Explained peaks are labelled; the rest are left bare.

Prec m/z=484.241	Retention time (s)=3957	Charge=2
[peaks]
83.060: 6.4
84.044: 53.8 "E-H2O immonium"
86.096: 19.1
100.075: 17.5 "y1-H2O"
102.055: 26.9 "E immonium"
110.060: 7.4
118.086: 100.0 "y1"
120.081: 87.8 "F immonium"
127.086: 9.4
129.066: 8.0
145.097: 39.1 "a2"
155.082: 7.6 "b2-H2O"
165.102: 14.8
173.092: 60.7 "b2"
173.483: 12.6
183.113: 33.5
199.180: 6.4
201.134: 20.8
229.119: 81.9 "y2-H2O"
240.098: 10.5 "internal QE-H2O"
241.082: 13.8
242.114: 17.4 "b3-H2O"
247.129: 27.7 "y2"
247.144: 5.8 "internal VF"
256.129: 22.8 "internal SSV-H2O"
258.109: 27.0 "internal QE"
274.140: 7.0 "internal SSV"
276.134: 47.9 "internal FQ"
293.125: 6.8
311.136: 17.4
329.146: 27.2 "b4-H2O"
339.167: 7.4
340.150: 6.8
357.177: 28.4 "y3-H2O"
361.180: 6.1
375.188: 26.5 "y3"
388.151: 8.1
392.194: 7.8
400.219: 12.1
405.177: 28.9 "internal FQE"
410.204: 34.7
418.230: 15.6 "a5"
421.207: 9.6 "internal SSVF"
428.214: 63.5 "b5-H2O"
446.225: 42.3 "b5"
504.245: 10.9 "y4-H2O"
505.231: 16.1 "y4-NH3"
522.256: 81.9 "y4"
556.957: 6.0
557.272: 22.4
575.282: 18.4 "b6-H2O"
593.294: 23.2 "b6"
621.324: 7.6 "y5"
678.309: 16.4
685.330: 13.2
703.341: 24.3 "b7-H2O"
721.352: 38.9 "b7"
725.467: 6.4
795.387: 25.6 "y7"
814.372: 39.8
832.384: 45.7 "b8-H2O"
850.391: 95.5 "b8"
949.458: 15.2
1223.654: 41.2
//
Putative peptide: ATSSVFQEV, confident
Calculated monoisotopic mass: 966.4658 Da; Explained intensity: 75%; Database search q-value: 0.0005; Observed mass: 966.467 Da

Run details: Sampled organism(s): Homo sapiens. Recorded for this sample: run type: fraction series; strain: SK-N-MC expressing HLA-A*02:01; material: cells; health: Ewing sarcoma; treatment: untreated; extract: HLA class I peptides (bb7.2 immunoprecipitation); fraction: 9. No protease digestion was performed before the peptides were measured. Instrument of acquisition: Orbitrap Fusion.